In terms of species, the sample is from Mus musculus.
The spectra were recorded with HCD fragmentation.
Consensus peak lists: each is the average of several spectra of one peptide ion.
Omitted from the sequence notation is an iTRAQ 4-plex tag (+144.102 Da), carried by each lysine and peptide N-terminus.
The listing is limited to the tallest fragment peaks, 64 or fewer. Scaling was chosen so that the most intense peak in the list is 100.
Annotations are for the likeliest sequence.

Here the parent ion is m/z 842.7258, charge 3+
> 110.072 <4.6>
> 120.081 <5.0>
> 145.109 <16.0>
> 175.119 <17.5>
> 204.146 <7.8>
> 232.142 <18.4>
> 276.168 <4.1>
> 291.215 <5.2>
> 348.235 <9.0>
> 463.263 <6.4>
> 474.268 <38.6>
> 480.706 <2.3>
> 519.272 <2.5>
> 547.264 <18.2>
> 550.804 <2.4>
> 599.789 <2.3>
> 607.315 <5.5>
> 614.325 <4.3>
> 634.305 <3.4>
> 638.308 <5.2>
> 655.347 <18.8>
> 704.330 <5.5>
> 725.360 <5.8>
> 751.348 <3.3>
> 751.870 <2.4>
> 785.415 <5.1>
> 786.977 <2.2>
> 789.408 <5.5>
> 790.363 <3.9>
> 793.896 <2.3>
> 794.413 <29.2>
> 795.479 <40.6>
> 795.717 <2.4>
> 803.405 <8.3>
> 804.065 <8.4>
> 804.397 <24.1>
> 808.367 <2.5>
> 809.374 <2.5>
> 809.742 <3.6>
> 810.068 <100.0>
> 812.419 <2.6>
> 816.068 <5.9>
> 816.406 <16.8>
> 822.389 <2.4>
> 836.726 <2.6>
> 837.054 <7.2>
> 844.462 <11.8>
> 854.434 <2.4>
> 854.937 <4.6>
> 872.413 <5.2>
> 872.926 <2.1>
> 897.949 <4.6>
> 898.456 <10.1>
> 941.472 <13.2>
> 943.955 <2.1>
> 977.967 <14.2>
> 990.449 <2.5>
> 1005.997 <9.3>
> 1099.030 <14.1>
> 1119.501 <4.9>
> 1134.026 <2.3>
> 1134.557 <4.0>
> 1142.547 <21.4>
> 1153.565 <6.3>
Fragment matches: 145.109 is tag ion; 175.119 is y1+; 204.146 is a1+; 232.142 is b1+; 276.168 is y2+; 474.268 is y4+; 519.272 is a3+; 547.264 is b3+; 614.325 is y6-H3PO4+; 634.305 is b4+; 638.308 is b10++; 655.347 is y12-H3PO4++; 704.330 is y12++; 751.348 is b12++; 790.363 is b6-H2O+; 808.367 is b6+; 809.374 is b6+ isotope; 810.068 is parent-H3PO4+++; 836.726 is parent-H2O+++; 837.054 is parent-NH3+++; 854.434 is y16-H3PO4++; 854.937 is y16-H3PO4++ isotope; 872.413 is b14++; 872.926 is b14++ isotope; 897.949 is y17-H3PO4++; 941.472 is y18-H3PO4++; 977.967 is b17-H3PO4++; 990.449 is y18++; 1005.997 is y19-H3PO4++; 1099.030 is y20-H3PO4++; 1119.501 is b9+; 1153.565 is y11-H3PO4+
Assignment: SWESSSPVDRPELEAAS[Phospho]PTTR (prob. 99%)
PTMs: phosphorylation on S17
Share of listed intensity explained: 58%
Backbone bonds with an ion: 11 of 20
Source protein: Zinc finger C3HC-type protein 1 (Zc3hc1, Q80YV2)
Protein positions: 353-373
Order not shown by the fragments: W2-E3, P7-D9, P11-E12, L13-E14, A15-S17, P18-T19